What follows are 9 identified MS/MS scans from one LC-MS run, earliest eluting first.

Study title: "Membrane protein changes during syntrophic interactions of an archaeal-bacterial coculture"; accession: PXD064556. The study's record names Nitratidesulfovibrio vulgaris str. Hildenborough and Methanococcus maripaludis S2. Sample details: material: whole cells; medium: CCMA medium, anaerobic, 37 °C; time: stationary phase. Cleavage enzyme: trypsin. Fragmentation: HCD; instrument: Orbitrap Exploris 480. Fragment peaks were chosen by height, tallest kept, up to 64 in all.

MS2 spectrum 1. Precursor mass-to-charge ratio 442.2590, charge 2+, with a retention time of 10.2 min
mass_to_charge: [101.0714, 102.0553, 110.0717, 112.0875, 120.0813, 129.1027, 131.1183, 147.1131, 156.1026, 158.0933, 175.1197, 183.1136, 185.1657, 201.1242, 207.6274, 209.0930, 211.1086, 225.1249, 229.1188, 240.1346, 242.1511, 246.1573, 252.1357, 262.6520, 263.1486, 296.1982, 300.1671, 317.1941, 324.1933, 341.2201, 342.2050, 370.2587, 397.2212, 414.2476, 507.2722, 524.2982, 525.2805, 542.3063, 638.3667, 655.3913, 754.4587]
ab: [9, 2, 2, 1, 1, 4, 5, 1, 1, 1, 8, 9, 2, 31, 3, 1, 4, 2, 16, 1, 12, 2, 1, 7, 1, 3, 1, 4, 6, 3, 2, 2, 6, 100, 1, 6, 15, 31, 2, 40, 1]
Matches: {"EVIQPAAR": 0.90}
Identified fragments: y4 (414.25), y6 (655.39), a2 (201.12), y5 (542.31), b2 (229.12), y5-17 (525.28), int. IQ (242.15), imm(Q) (101.07), y1 (175.12), y4-17 (397.22), b3-18 (324.19), b2-18 (211.11), y3 (317.19), y4^2 (207.63), int. VIQ (341.22), y2 (246.16), a1 (102.06), y6-17 (638.37), b3 (342.21), int. PAA (240.13), y7 (754.46), imm(R-17) (112.09), y1-17 (158.09), y3-17 (300.17)

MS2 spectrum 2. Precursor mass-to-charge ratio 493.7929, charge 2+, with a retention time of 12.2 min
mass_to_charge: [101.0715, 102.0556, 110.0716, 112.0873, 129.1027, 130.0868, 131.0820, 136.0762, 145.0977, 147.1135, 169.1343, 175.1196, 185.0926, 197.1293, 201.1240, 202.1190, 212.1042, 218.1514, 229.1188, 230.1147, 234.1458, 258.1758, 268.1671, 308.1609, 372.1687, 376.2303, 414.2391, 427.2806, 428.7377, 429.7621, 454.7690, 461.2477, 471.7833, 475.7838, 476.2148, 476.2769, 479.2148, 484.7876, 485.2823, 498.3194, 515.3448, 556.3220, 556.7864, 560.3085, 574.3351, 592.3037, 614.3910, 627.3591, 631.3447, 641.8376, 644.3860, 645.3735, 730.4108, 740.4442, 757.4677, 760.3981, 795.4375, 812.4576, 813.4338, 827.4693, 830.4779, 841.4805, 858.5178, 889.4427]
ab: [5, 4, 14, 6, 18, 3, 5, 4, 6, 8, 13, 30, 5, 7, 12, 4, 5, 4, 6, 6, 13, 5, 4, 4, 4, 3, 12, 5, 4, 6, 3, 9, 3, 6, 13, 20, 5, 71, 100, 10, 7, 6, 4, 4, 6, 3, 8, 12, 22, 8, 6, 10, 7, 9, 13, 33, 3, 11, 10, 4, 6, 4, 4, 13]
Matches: {"QTLEALRR": 0.99}
Identified fragments: parent-17^2 (485.28), parent-18^2 (484.79), y1 (175.12), y6 (757.47), y5-17 (627.36), b7 (812.46), y4-17 (498.32), y6-17 (740.44), y4 (515.34), y5 (644.39), y7^2 (429.76), b2 (230.11), imm(R-17) (112.09), a1 (101.07), b2-18 (212.10), y4^2 (258.18), y3-17 (427.28), y7 (858.52), imm(E) (102.06), a2 (202.12), b7-17 (795.44)
Further peaks fit a co-eluting peptide: VEDALNATR [z=2] - b2 (229.12), y4 (461.25), y5 (574.34), y6 (645.37), y7 (760.40), y8 (889.44)

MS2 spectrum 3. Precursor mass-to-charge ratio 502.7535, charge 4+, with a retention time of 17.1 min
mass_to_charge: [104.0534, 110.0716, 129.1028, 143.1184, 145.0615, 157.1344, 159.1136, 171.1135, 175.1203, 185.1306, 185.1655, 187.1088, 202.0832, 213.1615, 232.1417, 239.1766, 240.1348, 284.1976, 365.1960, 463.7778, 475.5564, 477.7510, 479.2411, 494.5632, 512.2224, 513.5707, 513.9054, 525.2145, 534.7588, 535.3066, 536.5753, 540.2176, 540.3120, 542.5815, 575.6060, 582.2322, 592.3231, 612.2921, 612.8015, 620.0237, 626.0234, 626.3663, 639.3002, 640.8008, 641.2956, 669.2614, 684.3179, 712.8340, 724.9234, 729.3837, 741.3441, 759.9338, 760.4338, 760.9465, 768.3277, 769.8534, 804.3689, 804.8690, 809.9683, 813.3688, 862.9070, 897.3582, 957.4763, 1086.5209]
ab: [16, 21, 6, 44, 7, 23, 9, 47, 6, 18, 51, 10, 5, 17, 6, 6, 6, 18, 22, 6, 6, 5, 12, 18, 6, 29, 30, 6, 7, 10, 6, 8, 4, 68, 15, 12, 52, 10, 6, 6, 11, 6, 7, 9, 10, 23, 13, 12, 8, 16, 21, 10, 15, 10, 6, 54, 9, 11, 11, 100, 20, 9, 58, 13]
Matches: {"VAIVSGGGSGHEPMHGGFVGR": 0.99}
Identified fragments: y17^2 (813.37), y17^3 (542.58), y9 (957.48), y16^2 (769.85), y6 (592.32), int. IV-28 (185.17), b2 (171.11), a2 (143.12), y16^3+i (513.91), y16^3 (513.57), int. AI-28 (157.13), y7^2 (365.20), y15^2 (741.34), imm(H) (110.07), y18^2 (862.91), y15^3 (494.56), b3 (284.20), int. AI (185.13), int. IV (213.16), y7 (729.38), imm(M) (104.05), y18^3 (575.61), y10 (1086.52), y13^2 (684.32), y14^2 (712.83), y9^2 (479.24), y17-18^2+i (804.87), y11^2 (612.29), y5 (535.31), int. VS (187.11), y17-18^2 (804.37), int. VS-28 (159.11), y12^2 (640.80), y10-18^2 (534.76), int. SG (145.06), y1 (175.12), y2 (232.14), y14^3 (475.56), int. SGG (202.08)

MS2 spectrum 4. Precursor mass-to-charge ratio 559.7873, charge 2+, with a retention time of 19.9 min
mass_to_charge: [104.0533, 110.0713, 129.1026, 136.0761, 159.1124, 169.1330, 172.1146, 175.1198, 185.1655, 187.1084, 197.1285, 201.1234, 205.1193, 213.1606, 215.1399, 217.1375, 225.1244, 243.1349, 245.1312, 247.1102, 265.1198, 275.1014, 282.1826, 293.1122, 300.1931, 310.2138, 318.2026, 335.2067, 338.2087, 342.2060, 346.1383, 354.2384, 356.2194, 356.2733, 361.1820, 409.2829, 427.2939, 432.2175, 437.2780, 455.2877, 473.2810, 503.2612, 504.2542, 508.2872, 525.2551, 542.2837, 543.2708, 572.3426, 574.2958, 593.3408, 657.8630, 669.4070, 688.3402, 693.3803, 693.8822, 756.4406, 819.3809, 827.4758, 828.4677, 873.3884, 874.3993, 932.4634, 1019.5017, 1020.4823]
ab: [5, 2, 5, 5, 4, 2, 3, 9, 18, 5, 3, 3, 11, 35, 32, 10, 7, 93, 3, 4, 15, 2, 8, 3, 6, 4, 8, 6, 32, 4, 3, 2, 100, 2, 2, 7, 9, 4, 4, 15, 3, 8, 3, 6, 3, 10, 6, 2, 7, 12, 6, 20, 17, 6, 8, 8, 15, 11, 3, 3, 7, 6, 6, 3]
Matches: {"VSLMNAAAGER": 0.90}
Identified fragments: y7 (688.34), y8 (819.38), y1 (175.12), y5 (503.26), b3-18 (282.18), y6 (574.30), y10 (1019.50), b3 (300.19), y9 (932.46), b2 (187.11), imm(M) (104.05), y4 (432.22), a2 (159.11), y3 (361.18)

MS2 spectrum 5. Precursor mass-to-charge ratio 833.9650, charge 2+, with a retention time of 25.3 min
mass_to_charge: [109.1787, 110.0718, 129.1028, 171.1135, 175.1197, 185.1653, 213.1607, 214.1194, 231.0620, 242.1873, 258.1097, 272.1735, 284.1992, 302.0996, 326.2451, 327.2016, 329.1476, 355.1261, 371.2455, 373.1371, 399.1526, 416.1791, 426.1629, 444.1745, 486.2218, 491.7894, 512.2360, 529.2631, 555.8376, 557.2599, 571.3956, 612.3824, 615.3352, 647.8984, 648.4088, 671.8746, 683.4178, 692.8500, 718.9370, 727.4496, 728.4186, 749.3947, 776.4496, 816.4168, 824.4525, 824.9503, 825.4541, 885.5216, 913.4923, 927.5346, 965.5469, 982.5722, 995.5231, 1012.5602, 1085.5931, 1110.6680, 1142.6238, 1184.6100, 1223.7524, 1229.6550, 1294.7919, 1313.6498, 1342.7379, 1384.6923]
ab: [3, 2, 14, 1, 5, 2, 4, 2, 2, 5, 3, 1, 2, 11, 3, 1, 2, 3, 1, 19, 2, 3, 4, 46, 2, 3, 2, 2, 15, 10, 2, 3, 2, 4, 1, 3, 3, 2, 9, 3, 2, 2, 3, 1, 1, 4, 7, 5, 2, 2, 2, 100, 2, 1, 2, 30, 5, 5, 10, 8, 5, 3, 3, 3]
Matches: {"DDAAAIKPGQEIALVR": 0.99}
Identified fragments: y9 (982.57), b5 (444.17), y10 (1110.67), b4 (373.14), y10^2 (555.84), b3 (302.10), y11 (1223.75), b6 (557.26), y14^2 (718.94), parent-17^2 (825.45), y12 (1294.79), int. IK (242.19), y1 (175.12), y8 (885.52), y12^2 (647.90), parent-18^2 (824.95), b5-18 (426.16), int. LV (213.16), y13^2 (683.42), a5 (416.18), y15^2 (776.45), y11^2 (612.38), y9^2 (491.79), int. QE (258.11), b4-18 (355.13), int. DAAA (329.15), b2 (231.06), y5 (571.40), a6 (529.26), int. AAA (214.12), y9-17 (965.55), int. LV-28 (185.17), int. AAAI (327.20)
Further peaks fit a co-eluting peptide: VAIAEGDVEYHIVPR [z=2] - b2 (171.11), y2 (272.17), b3 (284.20), y7 (913.49), y8 (1012.56), y10 (1184.61), y11 (1313.65), y12 (1384.69)

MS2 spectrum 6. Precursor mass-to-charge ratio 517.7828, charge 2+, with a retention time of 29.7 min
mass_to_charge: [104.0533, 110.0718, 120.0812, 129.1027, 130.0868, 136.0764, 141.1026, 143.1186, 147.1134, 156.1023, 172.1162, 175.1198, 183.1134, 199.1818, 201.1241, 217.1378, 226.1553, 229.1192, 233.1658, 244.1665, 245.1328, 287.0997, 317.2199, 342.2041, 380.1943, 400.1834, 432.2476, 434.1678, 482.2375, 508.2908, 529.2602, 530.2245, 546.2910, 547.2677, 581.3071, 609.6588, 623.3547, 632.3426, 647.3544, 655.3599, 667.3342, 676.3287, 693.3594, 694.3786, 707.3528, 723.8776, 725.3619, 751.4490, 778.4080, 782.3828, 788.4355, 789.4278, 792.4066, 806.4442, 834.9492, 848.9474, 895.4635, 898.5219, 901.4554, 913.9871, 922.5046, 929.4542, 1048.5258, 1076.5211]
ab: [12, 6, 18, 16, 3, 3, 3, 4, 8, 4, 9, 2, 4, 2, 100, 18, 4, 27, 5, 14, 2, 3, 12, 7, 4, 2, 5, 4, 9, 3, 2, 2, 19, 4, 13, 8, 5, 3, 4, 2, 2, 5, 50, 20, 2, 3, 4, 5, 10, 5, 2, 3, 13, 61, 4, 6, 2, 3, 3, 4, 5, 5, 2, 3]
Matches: {"DILFNDGIK": 0.99}
Identified fragments: a2 (201.12), y7 (806.44), y6 (693.36), b2 (229.12), y5 (546.29), imm(F) (120.08), y1-18 (129.10), y3 (317.22), y1 (147.11), b3 (342.20), y4 (432.25), y6-17 (676.33), int. FNDG (434.17), int. NDG (287.10), y1-17 (130.09), y5-17 (529.26), y7-18 (788.44), int. NDGI (400.18)

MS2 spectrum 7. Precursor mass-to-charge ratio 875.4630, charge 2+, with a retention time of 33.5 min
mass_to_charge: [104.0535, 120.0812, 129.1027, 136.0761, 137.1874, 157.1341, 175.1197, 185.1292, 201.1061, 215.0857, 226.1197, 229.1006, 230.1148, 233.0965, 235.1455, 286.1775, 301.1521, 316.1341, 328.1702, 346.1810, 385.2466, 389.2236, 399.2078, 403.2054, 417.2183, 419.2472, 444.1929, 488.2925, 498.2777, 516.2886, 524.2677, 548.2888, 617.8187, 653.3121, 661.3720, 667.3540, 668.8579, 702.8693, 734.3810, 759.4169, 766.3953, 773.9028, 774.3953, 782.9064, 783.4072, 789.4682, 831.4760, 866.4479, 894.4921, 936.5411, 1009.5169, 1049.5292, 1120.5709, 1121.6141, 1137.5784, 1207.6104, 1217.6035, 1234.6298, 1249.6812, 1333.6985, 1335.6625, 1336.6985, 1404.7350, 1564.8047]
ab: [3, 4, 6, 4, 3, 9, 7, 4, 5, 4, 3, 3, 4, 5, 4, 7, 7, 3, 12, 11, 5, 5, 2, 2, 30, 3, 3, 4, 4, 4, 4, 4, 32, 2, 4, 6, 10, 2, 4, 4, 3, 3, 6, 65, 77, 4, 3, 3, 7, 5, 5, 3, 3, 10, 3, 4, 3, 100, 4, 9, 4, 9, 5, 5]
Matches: {"MTLAVPQDKLEAFMR": 0.99}
Identified fragments: y10 (1234.63), y10^2 (617.82), b4 (417.22), b3-18 (328.17), b3 (346.18), y11 (1333.70), int. LA-28 (157.13), y7 (894.49), y1 (175.12), int. TLA (286.18), y11^2 (667.35), a4 (389.22), int. TLAV (385.25), b2 (233.10), y12 (1404.74), y8 (1009.52), int. LA (185.13), b5 (516.29), a5 (488.29), y4 (524.27), imm(F) (120.08), b2-18 (215.09), b5-18 (498.28), y13^2 (759.42), y9 (1137.58), y10-17 (1217.60), y6 (766.40), imm(M) (104.05), int. PQ (226.12), parent-18^2 (866.45), b4-18 (399.21), y12^2 (702.87), y5 (653.31)

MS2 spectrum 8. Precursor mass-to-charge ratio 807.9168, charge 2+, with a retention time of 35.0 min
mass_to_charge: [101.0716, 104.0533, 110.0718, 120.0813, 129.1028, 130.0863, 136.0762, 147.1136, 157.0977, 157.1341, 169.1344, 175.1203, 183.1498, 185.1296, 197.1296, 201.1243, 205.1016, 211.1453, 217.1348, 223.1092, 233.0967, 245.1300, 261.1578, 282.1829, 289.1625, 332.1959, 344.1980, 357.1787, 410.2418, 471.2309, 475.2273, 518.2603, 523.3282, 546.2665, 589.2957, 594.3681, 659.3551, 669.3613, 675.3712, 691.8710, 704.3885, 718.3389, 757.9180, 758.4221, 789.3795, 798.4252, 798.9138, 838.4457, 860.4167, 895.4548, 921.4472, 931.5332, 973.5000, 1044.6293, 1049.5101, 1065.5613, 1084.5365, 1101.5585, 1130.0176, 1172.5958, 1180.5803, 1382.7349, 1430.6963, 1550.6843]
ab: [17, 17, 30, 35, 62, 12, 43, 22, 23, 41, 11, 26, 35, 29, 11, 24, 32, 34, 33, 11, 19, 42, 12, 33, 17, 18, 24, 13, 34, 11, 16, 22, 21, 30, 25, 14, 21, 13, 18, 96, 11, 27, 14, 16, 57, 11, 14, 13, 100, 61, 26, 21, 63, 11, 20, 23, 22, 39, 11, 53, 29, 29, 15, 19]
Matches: {"TMPLAQLAAEAGEAGGK": 0.99}
Identified fragments: y10 (860.42), y15^2 (691.87), y11 (973.50), y1-18 (129.10), y9 (789.38), y13 (1172.60), y12 (1101.56), int. PLAQ (410.24), int. PLA (282.18), a2 (205.10), y15 (1382.73), y8 (718.34), y7 (589.30), y12-17 (1084.54), y1 (147.11), y6 (518.26), int. PLAQL (523.33), b2 (233.10), y4 (332.20), imm(M) (104.05), imm(Q) (101.07), int. PLAQLA (594.37), parent-18^2 (798.91), y3 (261.16), y1-17 (130.09)

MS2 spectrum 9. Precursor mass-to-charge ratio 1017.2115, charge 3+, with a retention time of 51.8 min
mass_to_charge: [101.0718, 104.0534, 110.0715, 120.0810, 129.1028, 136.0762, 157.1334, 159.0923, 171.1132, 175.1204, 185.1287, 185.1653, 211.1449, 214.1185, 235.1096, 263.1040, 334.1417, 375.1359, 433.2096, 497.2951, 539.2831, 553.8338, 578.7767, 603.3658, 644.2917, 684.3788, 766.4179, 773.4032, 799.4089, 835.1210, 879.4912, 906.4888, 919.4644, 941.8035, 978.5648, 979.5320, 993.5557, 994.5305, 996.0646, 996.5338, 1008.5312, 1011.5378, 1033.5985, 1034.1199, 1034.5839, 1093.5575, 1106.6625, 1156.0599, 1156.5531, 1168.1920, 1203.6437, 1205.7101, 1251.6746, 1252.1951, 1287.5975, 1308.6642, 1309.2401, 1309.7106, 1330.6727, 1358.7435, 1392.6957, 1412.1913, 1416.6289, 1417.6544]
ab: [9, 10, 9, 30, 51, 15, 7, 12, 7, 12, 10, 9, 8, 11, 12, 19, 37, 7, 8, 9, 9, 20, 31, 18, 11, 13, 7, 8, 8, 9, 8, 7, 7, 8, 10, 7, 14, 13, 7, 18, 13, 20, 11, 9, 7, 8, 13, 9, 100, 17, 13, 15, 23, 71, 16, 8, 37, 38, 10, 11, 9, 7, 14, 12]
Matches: {"KVPVNDIVQLVISDIEMPEMDGHTLTR": 0.90}
Identified fragments: y10 (1156.55), y10^2 (578.78), b10^2 (553.83), parent-17^3 (1011.54), b11^2 (603.37), y11 (1287.60), b11 (1205.71), b9 (993.56), y12 (1416.63), y6 (684.38), b10 (1106.66), y1 (175.12), y11^2 (644.29), imm(M) (104.05), imm(H) (110.07), imm(Q) (101.07), b9^2 (497.30), int. PVNDI (539.28), y7 (799.41), b2-17 (211.14), b18^2 (996.06)